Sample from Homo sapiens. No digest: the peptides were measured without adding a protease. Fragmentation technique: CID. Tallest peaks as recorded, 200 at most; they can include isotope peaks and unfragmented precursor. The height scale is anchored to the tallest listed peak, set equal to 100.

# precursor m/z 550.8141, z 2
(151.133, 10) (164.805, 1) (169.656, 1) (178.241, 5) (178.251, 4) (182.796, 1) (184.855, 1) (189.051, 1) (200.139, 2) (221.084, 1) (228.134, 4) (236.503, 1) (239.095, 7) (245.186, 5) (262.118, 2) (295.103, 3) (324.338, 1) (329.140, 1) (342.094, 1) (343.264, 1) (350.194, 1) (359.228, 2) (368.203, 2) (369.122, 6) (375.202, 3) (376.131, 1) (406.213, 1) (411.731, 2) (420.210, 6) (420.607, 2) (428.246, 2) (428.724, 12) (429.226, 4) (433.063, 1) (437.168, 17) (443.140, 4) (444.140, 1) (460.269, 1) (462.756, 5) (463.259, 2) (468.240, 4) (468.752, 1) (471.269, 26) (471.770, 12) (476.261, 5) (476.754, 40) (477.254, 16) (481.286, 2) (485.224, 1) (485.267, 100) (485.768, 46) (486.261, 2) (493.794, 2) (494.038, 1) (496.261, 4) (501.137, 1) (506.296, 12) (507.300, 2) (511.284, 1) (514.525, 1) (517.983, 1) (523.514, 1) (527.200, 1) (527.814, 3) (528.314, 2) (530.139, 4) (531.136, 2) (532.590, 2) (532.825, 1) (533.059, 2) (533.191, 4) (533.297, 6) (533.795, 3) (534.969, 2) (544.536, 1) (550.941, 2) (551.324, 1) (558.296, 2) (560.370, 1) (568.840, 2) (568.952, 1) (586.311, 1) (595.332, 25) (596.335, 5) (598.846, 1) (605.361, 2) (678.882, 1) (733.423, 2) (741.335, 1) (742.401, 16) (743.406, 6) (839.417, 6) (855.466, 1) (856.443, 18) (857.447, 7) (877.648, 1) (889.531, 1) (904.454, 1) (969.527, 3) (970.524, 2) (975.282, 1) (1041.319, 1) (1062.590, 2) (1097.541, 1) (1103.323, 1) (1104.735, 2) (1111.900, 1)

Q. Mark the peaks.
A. 200.139 is int. QV-CO | 228.134 is int. QV | 245.186 is y2 | 262.118 is int. FN | 350.194 is b3-H2O | 359.228 is y3 | 368.203 is b3 | 375.202 is int. QVF | 420.210 is b7-NH3++ | 428.724 is b7++ | 429.226 is b7++ M+1 | 476.261 is b8-H2O++ | 476.754 is b8-NH3++ | 477.254 is b8-NH3++ M+1 | 481.286 is int. PRQV | 485.267 is b8++ | 485.768 is b8++ M+1 | 493.794 is y8++ | 496.261 is b4 | 506.296 is y4 | 507.300 is y4 M+1 | 595.332 is b5 | 596.335 is b5 M+1 | 605.361 is y5 | 733.423 is y6 | 742.401 is b6 | 743.406 is b6 M+1 | 839.417 is b7-NH3 | 856.443 is b7 | 857.447 is b7 M+1 | 889.531 is y7 | 969.527 is b8 | 970.524 is b8 M+1

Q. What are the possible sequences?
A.
- NPRQVFNLL, probability 0.99

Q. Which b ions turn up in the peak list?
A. b3, b4, b5, b6, b7 and b8.

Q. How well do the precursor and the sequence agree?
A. Calculated m/z: 550.8142; error: -0.2 ppm.

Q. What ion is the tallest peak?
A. mz=485.267; ion=b8++; description=the first 8 residues (NPRQVFNL), charge 2+

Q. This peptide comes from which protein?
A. Diacylglycerol kinase alpha (DGKA, P23743), residues 402 to 410.